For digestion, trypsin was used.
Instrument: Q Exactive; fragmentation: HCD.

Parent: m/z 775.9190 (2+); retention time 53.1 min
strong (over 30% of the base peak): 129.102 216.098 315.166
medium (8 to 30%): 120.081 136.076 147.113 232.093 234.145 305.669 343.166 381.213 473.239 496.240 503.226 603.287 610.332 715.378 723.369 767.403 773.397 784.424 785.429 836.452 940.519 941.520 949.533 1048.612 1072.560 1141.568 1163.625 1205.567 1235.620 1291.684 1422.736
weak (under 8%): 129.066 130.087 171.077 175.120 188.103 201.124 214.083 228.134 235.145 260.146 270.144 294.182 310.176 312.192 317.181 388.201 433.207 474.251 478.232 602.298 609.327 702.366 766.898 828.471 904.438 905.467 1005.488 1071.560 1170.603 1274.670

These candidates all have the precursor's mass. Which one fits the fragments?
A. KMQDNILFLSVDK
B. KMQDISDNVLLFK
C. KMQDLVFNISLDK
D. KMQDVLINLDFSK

Pick D, KMQDVLINLDFSK. b and y ion matches: 8 for A, 9 for B, 10 for C and 19 for D.

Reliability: firm
Annotated peaks: 120.081 immonium F, 129.102 y1-H2O, 130.087 y1-NH3, 147.113 y1, 234.145 y2, 260.146 b2, 381.213 y3, 388.201 b3, 478.232 y4-H2O, 496.240 y4, 503.226 b4, 602.298 b5, 609.327 y5, 715.378 b6, 723.369 y6, 766.898 parent-H2O 2+, 767.403 parent-NH3 2+, 828.471 b7, 836.452 y7, 949.533 y8, 1048.612 y9, 1163.625 y10, 1170.603 b10, 1274.670 y11-NH3, 1291.684 y11, 1422.736 y12
Likely co-fragmented peptide: TNVYMGVPTIYYK/2 at m/z 774.89, with 216.098 b2, 310.176 y2, 315.166 b3, 473.239 y3, 784.424 y6, 940.519 y8, 1071.560 y9